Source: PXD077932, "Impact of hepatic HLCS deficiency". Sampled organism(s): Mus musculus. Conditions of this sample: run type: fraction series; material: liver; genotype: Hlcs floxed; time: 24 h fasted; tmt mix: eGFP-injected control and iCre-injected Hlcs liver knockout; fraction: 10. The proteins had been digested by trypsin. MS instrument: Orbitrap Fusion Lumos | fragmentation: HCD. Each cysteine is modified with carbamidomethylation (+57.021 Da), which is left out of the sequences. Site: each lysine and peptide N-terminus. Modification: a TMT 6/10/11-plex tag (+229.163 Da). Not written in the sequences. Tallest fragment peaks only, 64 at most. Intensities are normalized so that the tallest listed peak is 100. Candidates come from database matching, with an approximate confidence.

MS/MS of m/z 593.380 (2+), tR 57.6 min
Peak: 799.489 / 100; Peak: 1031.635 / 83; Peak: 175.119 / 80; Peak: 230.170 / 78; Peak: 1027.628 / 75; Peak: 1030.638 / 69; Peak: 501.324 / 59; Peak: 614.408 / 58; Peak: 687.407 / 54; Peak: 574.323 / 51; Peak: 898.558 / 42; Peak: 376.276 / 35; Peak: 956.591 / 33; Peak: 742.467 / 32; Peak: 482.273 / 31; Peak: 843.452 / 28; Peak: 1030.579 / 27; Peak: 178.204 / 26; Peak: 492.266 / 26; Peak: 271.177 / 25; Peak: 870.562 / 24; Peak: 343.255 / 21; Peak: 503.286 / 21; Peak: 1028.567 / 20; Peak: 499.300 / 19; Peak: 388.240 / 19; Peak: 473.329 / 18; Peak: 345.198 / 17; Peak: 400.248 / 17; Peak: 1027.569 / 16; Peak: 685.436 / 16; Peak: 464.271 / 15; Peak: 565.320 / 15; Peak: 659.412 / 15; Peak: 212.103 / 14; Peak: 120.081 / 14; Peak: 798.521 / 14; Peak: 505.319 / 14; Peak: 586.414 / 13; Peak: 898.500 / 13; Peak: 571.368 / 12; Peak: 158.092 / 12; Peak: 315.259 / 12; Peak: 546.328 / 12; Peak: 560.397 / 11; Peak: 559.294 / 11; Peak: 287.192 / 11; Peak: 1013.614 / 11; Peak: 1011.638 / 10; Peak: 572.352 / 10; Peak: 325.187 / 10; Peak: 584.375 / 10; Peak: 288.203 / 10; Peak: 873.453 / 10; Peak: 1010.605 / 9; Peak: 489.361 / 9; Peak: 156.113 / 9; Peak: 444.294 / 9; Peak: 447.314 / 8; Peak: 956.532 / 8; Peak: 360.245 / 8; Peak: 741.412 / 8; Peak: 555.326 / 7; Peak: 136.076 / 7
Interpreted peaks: 158.092 y1-NH3+, 175.119 y1+, 230.170 cleaved tag, 271.177 y2-NH3+, 287.192 b1+, 288.203 y2+, 360.245 a2+, 388.240 b2+, 444.294 y4+, 473.329 a3+, 501.324 b3+, 555.326 y5-NH3+, 572.352 y5+, 584.375 prec-H2O++, 586.414 a4+, 614.408 b4+, 685.436 y6+, 742.467 b5+, 798.521 y7+, 799.489 b6+, 870.562 a7+, 898.558 b7+, 1011.638 b8+
Likeliest peptide: GTLIQGVLR, probability 99%
Molecular formula: C50[13C]4H97N14[15N]O14 | Theoretical neutral mass: 1184.7444 Da | Backbone bonds with an ion: 8 of 8 | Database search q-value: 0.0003 | Protein: DIS3-like exonuclease 2 (Dis3l2, Q8CI75) | Protein positions: 66-74 | Organism: Mus musculus | Residues whose order the peaks leave open: none
Likely interfering peptide: LCAIPNLR, charge 2, m/z 593.35; its peaks: 499.300 y4+, 503.286 b2+, 574.323 b3+, 687.407 b4+, 843.452 y7+, 898.500 b6+